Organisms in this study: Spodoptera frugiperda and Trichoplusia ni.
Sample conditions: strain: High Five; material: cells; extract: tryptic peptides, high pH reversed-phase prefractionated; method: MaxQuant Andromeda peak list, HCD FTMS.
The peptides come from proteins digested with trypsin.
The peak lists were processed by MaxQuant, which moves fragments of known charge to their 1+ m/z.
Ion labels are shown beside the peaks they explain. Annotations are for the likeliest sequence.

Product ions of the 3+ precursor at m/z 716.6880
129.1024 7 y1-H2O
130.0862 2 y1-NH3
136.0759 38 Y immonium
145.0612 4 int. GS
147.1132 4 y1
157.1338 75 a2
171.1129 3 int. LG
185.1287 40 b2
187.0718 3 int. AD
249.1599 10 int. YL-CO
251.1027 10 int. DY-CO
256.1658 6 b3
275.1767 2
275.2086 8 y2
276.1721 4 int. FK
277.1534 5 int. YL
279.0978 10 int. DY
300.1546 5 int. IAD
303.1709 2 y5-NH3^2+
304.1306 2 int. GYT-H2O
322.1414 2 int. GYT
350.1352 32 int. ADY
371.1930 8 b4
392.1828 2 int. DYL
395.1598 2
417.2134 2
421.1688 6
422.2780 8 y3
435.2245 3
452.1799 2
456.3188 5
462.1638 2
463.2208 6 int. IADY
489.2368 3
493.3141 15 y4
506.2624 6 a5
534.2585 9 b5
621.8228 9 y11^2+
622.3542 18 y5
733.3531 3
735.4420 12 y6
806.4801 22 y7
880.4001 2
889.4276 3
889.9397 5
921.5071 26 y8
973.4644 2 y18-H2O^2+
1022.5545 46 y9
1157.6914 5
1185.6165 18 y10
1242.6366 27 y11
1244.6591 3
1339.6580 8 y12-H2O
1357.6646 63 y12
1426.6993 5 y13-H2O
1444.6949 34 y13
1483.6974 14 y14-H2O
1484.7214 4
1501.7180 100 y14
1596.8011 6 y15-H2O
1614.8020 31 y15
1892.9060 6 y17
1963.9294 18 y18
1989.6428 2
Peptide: AIADYLGSN(deam)GYTDALEAFKK [high]
Molecular formula: C97H146N22O33
Mass error: -0.0 ppm
Explained intensity: 94%
Measured neutral mass: 2147.042 Da